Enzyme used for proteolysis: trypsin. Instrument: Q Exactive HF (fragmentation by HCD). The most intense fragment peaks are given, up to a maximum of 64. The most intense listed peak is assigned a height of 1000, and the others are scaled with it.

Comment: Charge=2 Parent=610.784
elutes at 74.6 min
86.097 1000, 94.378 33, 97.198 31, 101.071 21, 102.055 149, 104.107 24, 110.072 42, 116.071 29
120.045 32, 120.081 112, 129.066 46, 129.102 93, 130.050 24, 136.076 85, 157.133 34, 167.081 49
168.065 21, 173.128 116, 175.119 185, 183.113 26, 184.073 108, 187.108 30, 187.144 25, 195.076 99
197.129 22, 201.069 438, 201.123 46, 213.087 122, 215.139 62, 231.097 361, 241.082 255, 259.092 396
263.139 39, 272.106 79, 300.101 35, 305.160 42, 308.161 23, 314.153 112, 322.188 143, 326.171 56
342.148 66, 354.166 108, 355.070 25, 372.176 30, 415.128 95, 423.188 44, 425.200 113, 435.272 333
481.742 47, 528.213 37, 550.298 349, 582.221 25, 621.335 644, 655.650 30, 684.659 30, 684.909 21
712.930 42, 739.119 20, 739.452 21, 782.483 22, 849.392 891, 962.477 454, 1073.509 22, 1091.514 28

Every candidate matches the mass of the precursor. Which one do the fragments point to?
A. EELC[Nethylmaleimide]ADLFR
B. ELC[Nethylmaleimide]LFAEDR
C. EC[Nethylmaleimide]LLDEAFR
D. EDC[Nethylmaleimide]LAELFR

Answer: A, EELC[Nethylmaleimide]ADLFR. How many b and y ions does each candidate match? 12 for A, 2 for B, 3 for C and 4 for D.

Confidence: near certain
Peak assignments:
- L/I immonium, 86.097
- a1, 102.055
- F immonium, 120.081
- y1, 175.119
- a2, 231.097
- b2-H2O, 241.082
- b2, 259.092
- C[Nethylmaleimide]A-CO internal, 272.106
- C[Nethylmaleimide]A internal, 300.101
- y2-NH3, 305.160
- LC[Nethylmaleimide]-CO internal, 314.153
- y2, 322.188
- LC[Nethylmaleimide] internal, 342.148
- b3-H2O, 354.166
- b3, 372.176
- C[Nethylmaleimide]AD internal, 415.128
- y6^2, 425.200
- y3, 435.272
- y7^2, 481.742
- LC[Nethylmaleimide]AD internal, 528.213
- y4, 550.298
- b4-H2O, 582.221
- y5, 621.335
- y6, 849.392
- y7, 962.477
- y8-H2O, 1073.509
- y8, 1091.514